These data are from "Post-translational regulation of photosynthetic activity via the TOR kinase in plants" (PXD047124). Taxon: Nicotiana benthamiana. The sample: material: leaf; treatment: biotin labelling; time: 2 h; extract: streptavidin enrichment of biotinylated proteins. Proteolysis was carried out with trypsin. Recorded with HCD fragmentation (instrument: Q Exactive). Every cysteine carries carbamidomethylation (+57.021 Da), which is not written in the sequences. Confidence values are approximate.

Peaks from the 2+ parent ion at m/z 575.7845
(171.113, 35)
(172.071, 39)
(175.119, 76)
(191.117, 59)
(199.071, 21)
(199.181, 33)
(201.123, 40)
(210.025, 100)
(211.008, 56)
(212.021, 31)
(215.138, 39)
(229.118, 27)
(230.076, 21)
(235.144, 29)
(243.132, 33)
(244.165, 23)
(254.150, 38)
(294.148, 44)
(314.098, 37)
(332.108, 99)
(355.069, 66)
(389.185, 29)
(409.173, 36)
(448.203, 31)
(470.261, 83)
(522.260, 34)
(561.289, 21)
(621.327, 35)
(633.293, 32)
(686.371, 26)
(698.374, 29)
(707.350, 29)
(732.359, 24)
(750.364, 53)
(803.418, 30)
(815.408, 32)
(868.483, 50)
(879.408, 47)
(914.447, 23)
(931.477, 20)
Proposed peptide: GTLEEVIDM[+15.9949]K - confident
Elemental formula: C48H83N11O19S
Monoisotopic mass: 1149.5587 Da
Error: -3.7 ppm
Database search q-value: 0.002
Neutral mass: 1149.554 Da
Peak identities:
244.165	a3
254.150	b3-H2O
294.148	y2
409.173	y3
522.260	y4
621.327	y5
686.371	y6-CH4SO
732.359	y6-H2O
750.364	y6
815.408	y7-CH4SO
879.408	y7